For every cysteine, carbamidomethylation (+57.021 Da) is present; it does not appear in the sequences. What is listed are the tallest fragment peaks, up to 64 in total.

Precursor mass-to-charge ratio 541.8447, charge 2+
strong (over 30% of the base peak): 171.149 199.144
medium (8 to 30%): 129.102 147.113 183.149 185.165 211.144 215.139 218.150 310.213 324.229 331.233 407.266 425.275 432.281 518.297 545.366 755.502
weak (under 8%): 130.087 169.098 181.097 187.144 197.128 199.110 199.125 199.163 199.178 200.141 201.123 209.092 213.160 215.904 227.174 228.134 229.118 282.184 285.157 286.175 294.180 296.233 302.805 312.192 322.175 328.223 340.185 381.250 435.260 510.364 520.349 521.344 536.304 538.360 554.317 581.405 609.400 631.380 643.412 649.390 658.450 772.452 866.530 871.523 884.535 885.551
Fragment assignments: [(147.113, "y1 +K"), (218.150, "y2 +A"), (331.233, "y3 +L"), (432.281, "y4 +T"), (545.366, "y5 +I"), (658.450, "y6 +L"), (755.502, "y7 +P"), (199.144, "b2 +VV"), (129.102, "y1-H2O"), (130.087, "y1-NH3"), (200.141, "y2-H2O"), (201.123, "y2-NH3"), (866.530, "y8-H2O"), (171.149, "a2"), (183.149, "int(PL-CO)"), (187.144, "int(IT-CO)"), (197.128, "int(IT-H2O)"), (211.144, "int(PL)"), (215.139, "int(IT)"), (227.174, "int(LI)"), (229.118, "int(VE)"), (286.175, "int(TLA)"), (310.213, "int(LIT-H2O)"), (322.175, "int(EPL-H2O)"), (324.229, "int(PLI)"), (328.223, "int(LIT)"), (340.185, "int(EPL)"), (425.275, "int(PLIT)"), (538.360, "int(PLITL)"), (609.400, "int(PLITLA)")]
Peptide call: VVEPLITLAK [0.99]
Monoisotopic mass: 1081.6747 Da
Intensity explained: 73%
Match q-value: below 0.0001
From protein: Large ribosomal subunit protein bL17 (rplQ, B4F1L0)
Order not fixed by the main ion series: none

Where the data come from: The study's record names Candida albicans and Proteus mirabilis HI4320. Recorded for this sample: strain: HI4320; medium: KBM cell culture medium; treatment: none (unconditioned medium); time: 5 h. Protein cleavage by trypsin. MS used: Q Exactive HF.